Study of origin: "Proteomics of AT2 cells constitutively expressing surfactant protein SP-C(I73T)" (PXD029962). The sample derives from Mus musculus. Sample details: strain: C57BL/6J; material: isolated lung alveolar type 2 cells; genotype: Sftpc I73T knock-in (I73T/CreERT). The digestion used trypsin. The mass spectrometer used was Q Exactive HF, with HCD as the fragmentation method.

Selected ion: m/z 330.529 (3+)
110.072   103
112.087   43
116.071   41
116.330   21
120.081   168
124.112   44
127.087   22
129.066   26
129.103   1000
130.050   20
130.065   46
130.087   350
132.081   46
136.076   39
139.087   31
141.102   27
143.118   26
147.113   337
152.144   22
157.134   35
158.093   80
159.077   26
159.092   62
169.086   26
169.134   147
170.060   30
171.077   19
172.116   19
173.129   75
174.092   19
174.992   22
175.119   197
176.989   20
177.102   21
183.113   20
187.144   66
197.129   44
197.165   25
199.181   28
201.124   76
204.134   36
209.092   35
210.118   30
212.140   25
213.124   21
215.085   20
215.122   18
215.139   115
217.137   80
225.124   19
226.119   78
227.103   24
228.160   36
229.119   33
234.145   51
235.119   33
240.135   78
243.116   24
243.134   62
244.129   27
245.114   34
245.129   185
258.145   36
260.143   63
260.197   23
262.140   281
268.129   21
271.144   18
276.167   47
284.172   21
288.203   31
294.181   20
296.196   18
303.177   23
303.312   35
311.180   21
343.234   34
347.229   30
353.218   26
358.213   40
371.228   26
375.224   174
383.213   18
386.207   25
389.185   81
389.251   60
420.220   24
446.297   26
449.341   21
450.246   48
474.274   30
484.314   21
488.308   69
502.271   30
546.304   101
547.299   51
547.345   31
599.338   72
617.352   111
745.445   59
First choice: LMKEILDK, very high, 99%
Formula: C44H80N10O13S
Theoretical neutral mass: 988.5627 Da
Explained intensity: 47%
Bonds covered: 6 of 7
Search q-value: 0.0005
Measured neutral mass: 988.565 Da
Residues whose order the peaks leave open: L1-M2
Annotated peaks:
129.103  y1-H2O
130.087  y1-NH3
147.113  y1
262.140  y2
245.129  b2
375.224  y3
617.352  y5
389.185  internal MKE
217.137  a2
599.338  y5-H2O
488.308  y4
745.445  y6
245.114  y2-NH3
502.271  b4
474.274  a4
244.129  y2-H2O
353.218  internal KEI-H2O
371.228  internal KEI
484.314  internal KEIL